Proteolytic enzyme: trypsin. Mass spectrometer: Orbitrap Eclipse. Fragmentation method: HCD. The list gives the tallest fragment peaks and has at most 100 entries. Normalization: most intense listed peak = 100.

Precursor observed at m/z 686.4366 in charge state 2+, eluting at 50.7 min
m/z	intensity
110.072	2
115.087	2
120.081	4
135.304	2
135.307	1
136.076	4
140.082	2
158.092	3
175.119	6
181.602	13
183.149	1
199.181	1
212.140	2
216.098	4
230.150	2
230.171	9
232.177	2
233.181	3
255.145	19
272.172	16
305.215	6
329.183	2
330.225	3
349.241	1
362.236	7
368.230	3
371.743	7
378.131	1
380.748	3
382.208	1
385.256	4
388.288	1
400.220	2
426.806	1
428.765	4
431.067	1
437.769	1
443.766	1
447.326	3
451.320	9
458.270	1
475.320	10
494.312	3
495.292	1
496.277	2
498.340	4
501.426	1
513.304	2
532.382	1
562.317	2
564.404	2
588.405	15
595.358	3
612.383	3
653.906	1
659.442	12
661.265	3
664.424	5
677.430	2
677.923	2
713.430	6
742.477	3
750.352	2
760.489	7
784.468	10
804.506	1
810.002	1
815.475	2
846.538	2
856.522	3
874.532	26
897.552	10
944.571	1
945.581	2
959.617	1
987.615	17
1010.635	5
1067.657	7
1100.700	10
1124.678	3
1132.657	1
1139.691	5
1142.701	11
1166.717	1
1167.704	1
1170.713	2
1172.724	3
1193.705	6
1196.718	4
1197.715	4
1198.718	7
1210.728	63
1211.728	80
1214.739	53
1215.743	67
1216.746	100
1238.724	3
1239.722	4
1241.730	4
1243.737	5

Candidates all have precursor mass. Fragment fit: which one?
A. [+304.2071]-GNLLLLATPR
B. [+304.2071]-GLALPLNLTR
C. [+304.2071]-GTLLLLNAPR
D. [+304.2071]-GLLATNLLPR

D ([+304.2071]-GLLATNLLPR).

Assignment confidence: 99%
Explained peaks: 158.092 is y1-NH3, 175.119 is y1, 255.145 is y2-NH3, 272.172 is y2, 305.215 is whole tag, 329.183 is internal TNL, 362.236 is b1, 368.230 is y3-NH3, 385.256 is y3, 400.220 is internal LATN, 447.326 is a2, 475.320 is b2, 498.340 is y4, 588.405 is b3, 595.358 is y5-NH3, 612.383 is y5, 659.442 is b4, 677.430 is precursor-H2O 2+, 677.923 is precursor-NH3 2+, 713.430 is y6, 742.477 is b5-H2O, 760.489 is b5, 784.468 is y7, 846.538 is a6, 856.522 is b6-H2O, 874.532 is b6, 897.552 is y8, 959.617 is a7, 987.615 is b7, 1010.635 is y9, 1100.700 is b8